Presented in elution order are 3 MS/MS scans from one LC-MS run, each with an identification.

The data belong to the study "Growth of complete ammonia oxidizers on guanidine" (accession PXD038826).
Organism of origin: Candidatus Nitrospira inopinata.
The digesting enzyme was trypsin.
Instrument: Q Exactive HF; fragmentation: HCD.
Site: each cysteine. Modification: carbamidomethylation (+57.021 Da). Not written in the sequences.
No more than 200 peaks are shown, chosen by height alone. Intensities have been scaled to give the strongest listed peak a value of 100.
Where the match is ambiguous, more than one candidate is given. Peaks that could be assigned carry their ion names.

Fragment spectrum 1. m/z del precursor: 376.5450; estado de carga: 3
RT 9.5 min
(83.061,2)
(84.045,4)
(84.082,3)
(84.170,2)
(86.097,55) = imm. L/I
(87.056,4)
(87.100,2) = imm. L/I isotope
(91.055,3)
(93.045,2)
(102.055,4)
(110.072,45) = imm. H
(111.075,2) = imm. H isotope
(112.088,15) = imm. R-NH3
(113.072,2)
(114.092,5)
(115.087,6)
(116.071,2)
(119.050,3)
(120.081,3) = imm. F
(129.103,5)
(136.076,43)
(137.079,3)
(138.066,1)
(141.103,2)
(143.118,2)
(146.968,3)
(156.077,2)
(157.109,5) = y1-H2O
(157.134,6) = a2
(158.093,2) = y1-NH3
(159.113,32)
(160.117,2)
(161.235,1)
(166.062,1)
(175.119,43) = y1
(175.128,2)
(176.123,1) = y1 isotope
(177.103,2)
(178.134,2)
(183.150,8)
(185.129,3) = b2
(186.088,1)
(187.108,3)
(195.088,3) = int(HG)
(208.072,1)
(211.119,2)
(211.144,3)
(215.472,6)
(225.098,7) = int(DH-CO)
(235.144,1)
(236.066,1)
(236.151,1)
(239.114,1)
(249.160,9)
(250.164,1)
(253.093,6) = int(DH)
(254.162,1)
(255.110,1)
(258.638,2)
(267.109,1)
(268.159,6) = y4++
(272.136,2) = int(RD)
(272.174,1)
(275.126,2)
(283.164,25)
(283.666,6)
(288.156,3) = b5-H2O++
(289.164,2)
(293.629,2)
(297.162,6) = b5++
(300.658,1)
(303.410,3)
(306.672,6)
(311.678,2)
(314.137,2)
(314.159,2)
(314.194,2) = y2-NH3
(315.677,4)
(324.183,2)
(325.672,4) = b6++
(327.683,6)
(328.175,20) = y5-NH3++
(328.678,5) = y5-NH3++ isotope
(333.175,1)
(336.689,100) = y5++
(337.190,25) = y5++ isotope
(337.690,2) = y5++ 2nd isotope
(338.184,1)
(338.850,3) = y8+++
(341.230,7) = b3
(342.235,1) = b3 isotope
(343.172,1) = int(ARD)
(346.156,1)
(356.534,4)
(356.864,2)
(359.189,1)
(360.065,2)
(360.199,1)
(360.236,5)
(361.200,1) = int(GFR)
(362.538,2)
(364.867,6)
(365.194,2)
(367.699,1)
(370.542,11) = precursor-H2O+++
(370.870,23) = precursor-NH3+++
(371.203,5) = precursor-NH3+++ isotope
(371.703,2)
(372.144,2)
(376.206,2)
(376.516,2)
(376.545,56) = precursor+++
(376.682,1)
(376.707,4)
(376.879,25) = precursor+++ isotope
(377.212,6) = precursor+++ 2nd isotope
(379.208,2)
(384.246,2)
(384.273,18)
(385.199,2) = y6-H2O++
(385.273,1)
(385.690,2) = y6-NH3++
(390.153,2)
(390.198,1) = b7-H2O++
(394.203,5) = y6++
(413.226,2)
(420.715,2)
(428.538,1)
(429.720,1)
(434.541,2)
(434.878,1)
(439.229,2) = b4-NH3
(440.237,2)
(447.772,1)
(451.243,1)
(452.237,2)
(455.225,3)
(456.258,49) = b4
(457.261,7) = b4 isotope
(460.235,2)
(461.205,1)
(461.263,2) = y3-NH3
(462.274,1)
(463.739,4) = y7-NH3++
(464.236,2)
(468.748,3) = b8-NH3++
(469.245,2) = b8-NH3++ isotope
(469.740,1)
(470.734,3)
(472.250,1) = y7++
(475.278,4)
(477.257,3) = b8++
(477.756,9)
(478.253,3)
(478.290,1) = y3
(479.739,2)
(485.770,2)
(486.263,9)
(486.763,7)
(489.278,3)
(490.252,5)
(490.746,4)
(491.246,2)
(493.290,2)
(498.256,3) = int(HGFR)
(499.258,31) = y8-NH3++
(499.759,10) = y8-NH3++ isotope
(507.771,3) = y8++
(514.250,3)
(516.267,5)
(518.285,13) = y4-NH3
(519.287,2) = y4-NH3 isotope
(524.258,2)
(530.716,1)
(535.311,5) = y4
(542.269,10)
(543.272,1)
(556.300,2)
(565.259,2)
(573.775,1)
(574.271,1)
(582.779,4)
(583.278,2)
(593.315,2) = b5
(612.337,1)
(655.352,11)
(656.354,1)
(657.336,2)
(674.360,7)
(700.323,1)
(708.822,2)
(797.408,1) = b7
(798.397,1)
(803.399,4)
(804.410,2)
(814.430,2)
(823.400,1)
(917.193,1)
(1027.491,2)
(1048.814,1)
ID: LARDHGFRR
Reliability: very strong
Chemical formula: C48H78N20O12; Monoisotopic mass: 1126.6108 Da; Matched intensity: 58%; Bond coverage: 8 of 8; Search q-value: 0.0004; Protein's organism: Candidatus Nitrospira; Order not shown by the fragments: none

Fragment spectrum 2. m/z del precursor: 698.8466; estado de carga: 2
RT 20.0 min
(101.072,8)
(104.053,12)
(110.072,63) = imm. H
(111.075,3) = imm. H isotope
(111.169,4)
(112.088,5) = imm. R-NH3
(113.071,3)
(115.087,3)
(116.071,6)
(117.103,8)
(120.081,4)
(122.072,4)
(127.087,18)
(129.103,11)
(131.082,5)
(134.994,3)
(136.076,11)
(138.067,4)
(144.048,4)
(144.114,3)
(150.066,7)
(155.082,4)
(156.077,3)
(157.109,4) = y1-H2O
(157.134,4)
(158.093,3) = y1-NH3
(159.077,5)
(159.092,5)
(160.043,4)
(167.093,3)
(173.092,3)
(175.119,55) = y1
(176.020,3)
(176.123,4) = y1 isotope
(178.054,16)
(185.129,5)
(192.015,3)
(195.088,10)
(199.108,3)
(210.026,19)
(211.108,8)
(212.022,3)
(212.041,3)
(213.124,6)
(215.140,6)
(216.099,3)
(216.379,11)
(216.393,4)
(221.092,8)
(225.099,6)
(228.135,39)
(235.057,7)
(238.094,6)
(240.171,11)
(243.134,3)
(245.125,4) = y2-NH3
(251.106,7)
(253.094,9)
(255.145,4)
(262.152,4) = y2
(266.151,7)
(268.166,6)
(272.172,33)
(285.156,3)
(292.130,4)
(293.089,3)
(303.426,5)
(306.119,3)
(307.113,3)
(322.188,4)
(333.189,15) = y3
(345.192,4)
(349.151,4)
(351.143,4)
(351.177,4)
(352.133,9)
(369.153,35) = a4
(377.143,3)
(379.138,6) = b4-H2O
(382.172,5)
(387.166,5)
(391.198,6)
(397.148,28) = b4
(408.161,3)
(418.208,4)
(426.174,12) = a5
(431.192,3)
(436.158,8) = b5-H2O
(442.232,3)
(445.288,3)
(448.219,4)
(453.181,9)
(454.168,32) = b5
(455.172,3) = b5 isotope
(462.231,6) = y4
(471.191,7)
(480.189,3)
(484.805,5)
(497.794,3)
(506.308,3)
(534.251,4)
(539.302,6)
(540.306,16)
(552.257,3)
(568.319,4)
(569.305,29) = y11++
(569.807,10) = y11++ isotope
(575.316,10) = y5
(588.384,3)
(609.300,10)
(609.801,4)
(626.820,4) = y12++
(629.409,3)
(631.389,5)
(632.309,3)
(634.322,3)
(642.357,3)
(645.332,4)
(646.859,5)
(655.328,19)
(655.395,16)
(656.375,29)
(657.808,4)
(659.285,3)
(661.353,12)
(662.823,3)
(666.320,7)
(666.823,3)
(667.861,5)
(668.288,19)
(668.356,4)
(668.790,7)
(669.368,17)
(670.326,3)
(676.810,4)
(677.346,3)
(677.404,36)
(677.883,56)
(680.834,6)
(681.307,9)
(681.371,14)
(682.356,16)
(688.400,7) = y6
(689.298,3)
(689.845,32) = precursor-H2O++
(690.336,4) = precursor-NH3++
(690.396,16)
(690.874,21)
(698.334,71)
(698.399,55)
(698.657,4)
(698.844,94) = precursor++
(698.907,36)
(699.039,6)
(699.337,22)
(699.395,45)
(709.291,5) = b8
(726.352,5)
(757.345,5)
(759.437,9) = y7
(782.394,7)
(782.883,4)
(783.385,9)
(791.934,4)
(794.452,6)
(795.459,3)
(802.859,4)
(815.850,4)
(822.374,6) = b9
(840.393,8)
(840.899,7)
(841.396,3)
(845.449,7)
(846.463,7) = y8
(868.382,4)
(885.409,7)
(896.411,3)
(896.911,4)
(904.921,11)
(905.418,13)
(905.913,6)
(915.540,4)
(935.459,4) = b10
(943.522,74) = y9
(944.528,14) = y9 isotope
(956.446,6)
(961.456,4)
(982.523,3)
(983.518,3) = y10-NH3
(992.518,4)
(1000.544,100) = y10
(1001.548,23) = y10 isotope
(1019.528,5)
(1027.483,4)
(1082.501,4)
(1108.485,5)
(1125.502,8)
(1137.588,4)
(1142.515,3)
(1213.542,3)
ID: GSDHGPSAILEASR
Reliability: very strong
Chemical formula: C57H93N19O22; Monoisotopic mass: 1395.6743 Da; Matched intensity: 35%; Bond coverage: 12 of 13; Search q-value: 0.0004; Protein's organism: Candidatus Nitrospira; Order not shown by the fragments: G1-S2

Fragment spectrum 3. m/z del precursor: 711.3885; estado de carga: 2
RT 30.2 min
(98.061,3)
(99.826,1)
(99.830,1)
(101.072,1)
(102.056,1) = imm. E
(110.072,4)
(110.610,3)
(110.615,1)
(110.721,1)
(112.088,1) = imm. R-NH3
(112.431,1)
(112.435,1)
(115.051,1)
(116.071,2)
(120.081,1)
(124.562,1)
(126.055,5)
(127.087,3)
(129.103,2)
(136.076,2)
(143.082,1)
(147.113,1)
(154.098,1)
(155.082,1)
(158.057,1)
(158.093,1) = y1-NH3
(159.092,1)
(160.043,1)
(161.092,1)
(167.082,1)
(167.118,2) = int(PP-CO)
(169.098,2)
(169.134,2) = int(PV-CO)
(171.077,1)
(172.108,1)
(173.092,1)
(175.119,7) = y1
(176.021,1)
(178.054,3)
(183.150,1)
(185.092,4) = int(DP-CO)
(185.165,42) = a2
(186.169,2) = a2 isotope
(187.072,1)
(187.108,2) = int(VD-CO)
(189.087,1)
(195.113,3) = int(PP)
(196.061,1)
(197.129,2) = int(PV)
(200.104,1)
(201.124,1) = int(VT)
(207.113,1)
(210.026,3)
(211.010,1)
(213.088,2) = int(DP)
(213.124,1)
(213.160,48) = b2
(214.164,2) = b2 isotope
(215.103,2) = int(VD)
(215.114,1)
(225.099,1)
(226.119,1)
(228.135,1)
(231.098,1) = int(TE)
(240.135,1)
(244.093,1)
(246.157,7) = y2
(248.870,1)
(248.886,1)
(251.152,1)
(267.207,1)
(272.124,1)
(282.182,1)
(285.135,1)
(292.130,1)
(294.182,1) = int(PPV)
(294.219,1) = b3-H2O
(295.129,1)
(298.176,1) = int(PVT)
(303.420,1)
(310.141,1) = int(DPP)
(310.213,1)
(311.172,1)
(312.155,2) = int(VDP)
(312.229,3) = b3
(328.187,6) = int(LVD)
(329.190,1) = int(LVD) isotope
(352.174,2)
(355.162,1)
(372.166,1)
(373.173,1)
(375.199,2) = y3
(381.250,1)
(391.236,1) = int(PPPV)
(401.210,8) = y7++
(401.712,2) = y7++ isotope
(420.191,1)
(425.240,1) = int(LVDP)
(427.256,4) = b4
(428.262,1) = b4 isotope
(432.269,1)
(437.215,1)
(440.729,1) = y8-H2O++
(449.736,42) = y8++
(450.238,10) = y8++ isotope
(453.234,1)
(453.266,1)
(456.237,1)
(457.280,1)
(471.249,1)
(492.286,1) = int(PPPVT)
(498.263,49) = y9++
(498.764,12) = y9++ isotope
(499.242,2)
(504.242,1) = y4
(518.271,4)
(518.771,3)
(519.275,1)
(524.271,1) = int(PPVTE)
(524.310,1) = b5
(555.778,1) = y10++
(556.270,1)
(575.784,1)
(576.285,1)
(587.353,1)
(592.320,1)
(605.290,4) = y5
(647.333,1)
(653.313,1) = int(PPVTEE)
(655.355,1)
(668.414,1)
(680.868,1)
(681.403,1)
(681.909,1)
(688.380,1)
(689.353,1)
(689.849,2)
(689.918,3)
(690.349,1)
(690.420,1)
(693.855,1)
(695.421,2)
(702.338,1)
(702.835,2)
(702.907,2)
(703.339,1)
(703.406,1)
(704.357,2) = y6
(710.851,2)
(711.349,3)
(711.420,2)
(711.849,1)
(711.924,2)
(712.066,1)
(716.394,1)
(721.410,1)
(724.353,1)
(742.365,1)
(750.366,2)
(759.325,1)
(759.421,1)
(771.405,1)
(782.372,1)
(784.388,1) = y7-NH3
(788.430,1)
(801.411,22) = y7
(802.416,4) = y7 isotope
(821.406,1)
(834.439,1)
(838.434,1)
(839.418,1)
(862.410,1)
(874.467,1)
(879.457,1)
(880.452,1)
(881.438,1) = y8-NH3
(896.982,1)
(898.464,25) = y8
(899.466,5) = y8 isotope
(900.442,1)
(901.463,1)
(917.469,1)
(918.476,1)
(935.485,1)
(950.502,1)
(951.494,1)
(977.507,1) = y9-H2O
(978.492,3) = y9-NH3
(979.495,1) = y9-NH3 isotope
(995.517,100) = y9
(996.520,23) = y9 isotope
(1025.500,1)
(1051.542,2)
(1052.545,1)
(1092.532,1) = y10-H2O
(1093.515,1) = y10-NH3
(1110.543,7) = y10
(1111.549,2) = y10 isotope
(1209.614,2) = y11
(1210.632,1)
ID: VLVDPPPVTEEAR
Reliability: very strong
Chemical formula: C63H104N16O21; Monoisotopic mass: 1420.7562 Da; Matched intensity: 78%; Bond coverage: 11 of 12; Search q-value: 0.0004; Protein's organism: Candidatus Nitrospira; Order not shown by the fragments: V1-L2